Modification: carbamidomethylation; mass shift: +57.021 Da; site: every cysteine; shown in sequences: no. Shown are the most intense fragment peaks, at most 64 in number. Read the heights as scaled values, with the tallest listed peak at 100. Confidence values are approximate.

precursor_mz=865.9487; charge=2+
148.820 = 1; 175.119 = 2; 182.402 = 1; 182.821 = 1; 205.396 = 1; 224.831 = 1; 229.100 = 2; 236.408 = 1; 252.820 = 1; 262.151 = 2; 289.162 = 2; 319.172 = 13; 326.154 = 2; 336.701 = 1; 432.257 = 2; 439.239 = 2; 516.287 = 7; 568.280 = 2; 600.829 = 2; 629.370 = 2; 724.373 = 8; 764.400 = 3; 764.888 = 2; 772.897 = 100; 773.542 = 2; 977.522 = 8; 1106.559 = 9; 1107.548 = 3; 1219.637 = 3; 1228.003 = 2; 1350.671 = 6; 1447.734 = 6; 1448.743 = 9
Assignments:
772.897	y13++
1448.743	y12 13C
1106.559	y9
977.522	y8
724.373	y12++
516.287	y4
1447.734	y12
1350.671	y11
1219.637	y10
629.370	y5
289.162	y2
175.119	y1
439.239	int. PPML
568.280	int. PPMLE
229.100	int. PM
326.154	int. PPM
Call: VSPPMLESNFIQVNR
Probability: 0.99
Next best: none close
PTMs: none
Molecular formula: C76H123N21O23S
Bond coverage: 10 of 14

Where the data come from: Taxon: Homo sapiens. Ion dissociation was performed by HCD.